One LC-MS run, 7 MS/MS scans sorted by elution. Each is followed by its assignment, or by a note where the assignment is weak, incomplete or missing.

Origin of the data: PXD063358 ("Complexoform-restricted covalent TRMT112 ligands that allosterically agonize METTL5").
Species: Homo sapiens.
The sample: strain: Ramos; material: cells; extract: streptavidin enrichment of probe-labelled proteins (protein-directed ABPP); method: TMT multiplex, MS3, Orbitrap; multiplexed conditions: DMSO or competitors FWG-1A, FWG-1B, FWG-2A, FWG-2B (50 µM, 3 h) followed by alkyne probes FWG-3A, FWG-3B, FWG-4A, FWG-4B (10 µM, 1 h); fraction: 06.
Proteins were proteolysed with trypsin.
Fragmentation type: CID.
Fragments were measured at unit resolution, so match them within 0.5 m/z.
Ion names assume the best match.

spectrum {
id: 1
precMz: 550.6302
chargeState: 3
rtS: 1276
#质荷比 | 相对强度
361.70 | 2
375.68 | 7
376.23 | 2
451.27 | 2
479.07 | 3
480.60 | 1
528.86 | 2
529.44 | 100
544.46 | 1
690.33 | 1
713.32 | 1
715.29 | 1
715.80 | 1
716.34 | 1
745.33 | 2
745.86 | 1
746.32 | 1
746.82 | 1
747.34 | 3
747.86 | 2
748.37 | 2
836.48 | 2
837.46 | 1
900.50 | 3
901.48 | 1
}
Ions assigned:
  900.50 y8
  375.68 b3++ +(+304.21)-RC(+57.02)E
  901.48 y8 iso1
First choice: (+304.21)-RC(+57.02)EPIAM(+15.99)TVPR
Estimated probability: 0.60

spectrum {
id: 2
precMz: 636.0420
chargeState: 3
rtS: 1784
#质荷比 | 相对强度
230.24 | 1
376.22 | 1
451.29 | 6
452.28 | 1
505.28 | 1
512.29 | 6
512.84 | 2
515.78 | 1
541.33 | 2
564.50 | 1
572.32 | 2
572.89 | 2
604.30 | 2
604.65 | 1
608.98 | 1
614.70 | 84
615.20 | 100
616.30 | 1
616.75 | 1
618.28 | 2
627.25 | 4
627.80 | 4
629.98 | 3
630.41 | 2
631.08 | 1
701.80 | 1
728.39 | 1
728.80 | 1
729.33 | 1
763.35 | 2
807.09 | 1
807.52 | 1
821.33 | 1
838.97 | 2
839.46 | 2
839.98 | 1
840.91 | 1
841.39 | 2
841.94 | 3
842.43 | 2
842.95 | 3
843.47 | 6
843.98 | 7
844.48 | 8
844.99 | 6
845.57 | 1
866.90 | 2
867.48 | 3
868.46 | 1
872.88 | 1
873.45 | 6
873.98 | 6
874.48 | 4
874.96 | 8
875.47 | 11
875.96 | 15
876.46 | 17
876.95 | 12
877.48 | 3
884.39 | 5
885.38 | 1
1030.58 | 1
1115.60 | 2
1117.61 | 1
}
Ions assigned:
  451.29 y1 +K(+304.21)
  572.32 y4++ +IM(+15.99)K(+304.21)
  763.35 b4
  876.46 b5 +I
  512.29 b6++ +M(+15.99)
  452.28 y1 iso1
First choice: (+304.21)-AEEEIM(+15.99)K(+304.21)K(+304.21)
Estimated probability: 0.90
Modified residues: a TMTpro tag on the N-terminus, oxidation on M6, a TMTpro tag on K7 and a TMTpro tag on K8; Source protein: Insulin-like growth factor 2 mRNA-binding protein 3 (IGF2BP3, O00425)

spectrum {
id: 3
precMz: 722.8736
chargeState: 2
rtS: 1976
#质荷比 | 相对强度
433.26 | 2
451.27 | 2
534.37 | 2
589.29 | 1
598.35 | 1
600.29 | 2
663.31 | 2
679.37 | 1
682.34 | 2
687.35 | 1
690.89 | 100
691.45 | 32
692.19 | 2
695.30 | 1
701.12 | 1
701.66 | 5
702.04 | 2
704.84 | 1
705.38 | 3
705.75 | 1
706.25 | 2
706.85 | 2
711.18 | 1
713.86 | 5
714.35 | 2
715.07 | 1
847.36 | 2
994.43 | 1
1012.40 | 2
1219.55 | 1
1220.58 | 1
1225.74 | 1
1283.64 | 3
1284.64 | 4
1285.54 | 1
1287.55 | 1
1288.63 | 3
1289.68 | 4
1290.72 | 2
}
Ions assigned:
  451.27 y3 +LYR
  847.36 b5
  713.86 precursor-H2O++
First choice: (+304.21)-QGVEEM(+15.99)LYR
Estimated probability: 0.90
Modified residues: a TMTpro tag on the N-terminus and oxidation on M6; Source protein: Condensin-2 complex subunit G2 (NCAPG2, Q86XI2)

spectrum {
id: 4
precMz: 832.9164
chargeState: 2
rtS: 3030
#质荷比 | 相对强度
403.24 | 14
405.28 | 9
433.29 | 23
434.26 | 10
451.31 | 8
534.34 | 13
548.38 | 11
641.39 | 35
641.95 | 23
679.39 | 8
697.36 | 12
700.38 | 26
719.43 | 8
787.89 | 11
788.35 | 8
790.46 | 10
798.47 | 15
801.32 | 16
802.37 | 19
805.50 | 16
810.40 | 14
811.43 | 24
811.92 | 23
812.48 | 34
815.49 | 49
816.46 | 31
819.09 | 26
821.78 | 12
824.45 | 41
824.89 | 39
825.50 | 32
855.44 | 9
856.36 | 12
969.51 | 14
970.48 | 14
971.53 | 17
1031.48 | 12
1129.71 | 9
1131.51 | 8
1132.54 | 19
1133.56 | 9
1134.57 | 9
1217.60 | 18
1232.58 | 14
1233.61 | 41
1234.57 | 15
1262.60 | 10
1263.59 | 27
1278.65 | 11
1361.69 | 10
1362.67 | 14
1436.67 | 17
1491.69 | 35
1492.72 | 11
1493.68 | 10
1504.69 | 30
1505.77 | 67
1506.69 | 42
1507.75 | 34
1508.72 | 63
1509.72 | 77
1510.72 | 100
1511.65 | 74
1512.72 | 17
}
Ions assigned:
  403.24 y3 +VER
  855.44 y6 +C(+57.02)YE
  1131.51 y8 +YL
  1232.58 y9 +T
  433.29 b1 +(+304.21)-Q
  534.34 b2 +T
  697.36 b3 +Y
  810.40 b4 +L
  970.48 b5 +C(+57.02)
  1262.60 b7 +YE
  1361.69 b8 +V
  679.39 b3-H2O
  405.28 a1
  824.89 precursor-NH3++
First choice: (+304.21)-QTYLC(+57.02)YEVER
Estimated probability: 0.90
Modified residues: a TMTpro tag on the N-terminus and carbamidomethylation on C5; Source protein: DNA dC->dU-editing enzyme APOBEC-3B (APOBEC3B, Q9UH17)

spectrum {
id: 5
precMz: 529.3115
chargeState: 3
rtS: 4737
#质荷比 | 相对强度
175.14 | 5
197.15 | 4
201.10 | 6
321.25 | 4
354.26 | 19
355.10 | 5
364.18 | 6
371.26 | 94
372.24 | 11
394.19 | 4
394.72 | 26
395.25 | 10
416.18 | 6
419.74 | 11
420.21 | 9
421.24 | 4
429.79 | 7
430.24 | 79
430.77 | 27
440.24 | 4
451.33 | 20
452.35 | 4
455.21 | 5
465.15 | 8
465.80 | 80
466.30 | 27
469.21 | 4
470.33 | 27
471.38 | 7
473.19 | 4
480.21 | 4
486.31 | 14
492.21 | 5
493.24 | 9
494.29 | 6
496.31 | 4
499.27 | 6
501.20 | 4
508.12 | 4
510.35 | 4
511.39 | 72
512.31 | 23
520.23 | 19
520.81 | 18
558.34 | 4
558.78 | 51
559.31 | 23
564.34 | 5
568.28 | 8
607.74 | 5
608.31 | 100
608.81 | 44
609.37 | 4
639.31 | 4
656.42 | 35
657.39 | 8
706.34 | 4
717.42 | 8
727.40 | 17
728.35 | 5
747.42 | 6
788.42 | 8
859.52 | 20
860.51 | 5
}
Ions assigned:
  175.14 y1 +R
  371.26 y3 +PV
  470.33 y4 +V
  656.42 y6 +EG
  727.40 y7 +A
  364.18 y7++
  493.24 y10++ +DAA
  717.42 b4
  788.42 b5 +A
  394.72 b5++
  859.52 b6 +A
  430.24 b6++
  465.80 b7++ +A
  558.78 b9++ +EG
  608.31 b10++ +V
  354.26 y3-NH3
  510.35 y5-NH3
  355.10 y3-NH3 iso1
  372.24 y3 iso1
  471.38 y4 iso1
  657.39 y6 iso1
  728.35 y7 iso1
  860.51 b6 iso1
First choice: (+304.21)-ILADAAAEGVPVR
Estimated probability: 0.99
Modified residues: a TMTpro tag on the N-terminus; Source protein: Protein YIF1B (YIF1B, Q5BJH7)

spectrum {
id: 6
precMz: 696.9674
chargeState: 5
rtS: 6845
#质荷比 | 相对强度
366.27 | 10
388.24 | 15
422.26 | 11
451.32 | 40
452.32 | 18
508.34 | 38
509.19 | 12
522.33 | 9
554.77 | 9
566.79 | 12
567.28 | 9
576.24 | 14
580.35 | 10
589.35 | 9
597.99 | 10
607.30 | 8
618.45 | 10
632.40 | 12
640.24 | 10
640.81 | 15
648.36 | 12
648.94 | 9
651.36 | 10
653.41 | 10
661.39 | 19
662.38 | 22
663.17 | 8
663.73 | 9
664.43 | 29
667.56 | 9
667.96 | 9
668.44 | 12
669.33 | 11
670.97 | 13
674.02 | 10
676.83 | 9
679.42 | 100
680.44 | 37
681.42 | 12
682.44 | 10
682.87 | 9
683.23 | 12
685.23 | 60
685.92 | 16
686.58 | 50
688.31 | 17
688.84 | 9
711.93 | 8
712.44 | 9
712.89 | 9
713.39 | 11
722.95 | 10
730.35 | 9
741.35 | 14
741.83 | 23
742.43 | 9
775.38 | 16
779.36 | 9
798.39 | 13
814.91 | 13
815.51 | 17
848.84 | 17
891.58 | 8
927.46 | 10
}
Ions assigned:
  451.32 y1 +K(+304.21)
  508.34 y2 +G
  662.38 b4
  775.38 b5 +L
  679.42 y4-NH3
  509.19 y2 iso1
  680.44 y4-NH3 iso1
First choice: (+304.21)-GQDGLQNDFLSISEDVPRPPDTVSTGK(+304.21)
Estimated probability: 0.90
Modified residues: a TMTpro tag on the N-terminus and a TMTpro tag on K27; Source protein: Pseudouridylate synthase 7 homolog (PUS7, Q96PZ0)

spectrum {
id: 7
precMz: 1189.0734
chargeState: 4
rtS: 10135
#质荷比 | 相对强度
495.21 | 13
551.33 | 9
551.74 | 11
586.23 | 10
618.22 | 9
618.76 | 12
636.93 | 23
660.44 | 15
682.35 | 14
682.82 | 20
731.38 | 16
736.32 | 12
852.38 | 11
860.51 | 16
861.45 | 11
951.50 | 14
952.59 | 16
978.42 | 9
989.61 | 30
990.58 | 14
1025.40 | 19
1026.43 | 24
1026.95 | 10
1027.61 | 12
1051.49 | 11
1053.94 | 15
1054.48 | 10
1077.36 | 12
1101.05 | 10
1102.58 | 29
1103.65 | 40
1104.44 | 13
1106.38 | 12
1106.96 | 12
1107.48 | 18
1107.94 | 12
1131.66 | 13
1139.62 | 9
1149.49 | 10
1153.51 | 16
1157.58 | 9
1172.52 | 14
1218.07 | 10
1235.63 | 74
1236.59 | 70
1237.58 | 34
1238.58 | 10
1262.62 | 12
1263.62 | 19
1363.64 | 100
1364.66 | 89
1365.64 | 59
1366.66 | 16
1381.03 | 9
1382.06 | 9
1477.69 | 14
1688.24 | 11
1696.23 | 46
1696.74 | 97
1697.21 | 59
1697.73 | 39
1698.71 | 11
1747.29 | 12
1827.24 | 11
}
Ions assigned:
  551.33 y4
  736.32 y6 +NA
  1025.40 y8 +C(+57.02)E
  1235.63 y10 +PI
  1026.43 y17++
  660.44 b3 +(+304.21)-EIL
  731.38 b4 +A
  860.51 b5 +E
  989.61 b6 +E
  1102.58 b7 +L
  1262.62 b8 +C(+57.02)
  1157.58 b19++
  682.35 y11++ or b9++
  1363.64 y11 or b9
  1696.23 y30++ or b28++
  861.45 b5 iso1
  990.58 b6 iso1
  1236.59 y10 iso1
First choice: (+304.21)-EILAEELC(+57.02)TPPDPGAAFVVVEC(+57.02)PDESFIQPIC(+57.02)ENATFQR
Estimated probability: 0.90
Modified residues: a TMTpro tag on the N-terminus, carbamidomethylation on C8, carbamidomethylation on C22 and carbamidomethylation on C32; Source protein: Zinc phosphodiesterase ELAC protein 2 (ELAC2, Q9BQ52)